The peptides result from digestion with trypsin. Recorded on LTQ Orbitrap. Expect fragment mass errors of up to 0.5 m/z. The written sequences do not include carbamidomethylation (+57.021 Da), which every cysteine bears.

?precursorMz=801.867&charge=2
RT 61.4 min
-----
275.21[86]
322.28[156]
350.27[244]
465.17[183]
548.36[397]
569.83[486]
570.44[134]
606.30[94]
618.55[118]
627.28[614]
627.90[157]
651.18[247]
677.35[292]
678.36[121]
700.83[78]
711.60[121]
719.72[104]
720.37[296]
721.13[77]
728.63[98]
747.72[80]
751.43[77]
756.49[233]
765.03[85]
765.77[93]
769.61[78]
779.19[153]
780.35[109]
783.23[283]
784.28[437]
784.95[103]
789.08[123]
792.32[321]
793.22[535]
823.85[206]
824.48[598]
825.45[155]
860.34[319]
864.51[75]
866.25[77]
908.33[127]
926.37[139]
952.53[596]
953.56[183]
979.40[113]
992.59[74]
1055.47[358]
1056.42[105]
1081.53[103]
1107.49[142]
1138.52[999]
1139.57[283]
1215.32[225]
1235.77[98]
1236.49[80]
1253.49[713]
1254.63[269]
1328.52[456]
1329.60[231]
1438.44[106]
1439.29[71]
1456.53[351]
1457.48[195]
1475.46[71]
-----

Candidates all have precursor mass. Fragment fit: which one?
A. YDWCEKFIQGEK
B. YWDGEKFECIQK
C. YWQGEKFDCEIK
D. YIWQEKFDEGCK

B, i.e. YWDGEKFECIQK. Matched b and y ions stand at 8 for A, 22 for B, 8 for C and 5 for D.

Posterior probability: 0.99
Matched peaks:
- 275.21: y2
- 322.28: a2
- 350.27: b2
- 465.17: b3
- 548.36: y4
- 569.83: y9++
- 627.28: y10++
- 651.18: b5
- 677.35: y5
- 678.36: y5 isotope
- 751.43: a6
- 779.19: b6
- 793.22: precursor-H2O++
- 824.48: y6
- 825.45: y6 isotope
- 908.33: b7-H2O
- 926.37: b7
- 952.53: y7
- 953.56: y7 isotope
- 1055.47: b8
- 1056.42: b8 isotope
- 1081.53: y8
- 1138.52: y9
- 1139.57: y9 isotope
- 1215.32: b9
- 1236.49: y10-NH3
- 1253.49: y10
- 1254.63: y10 isotope
- 1328.52: b10
- 1329.60: b10 isotope
- 1456.53: b11
- 1457.48: b11 isotope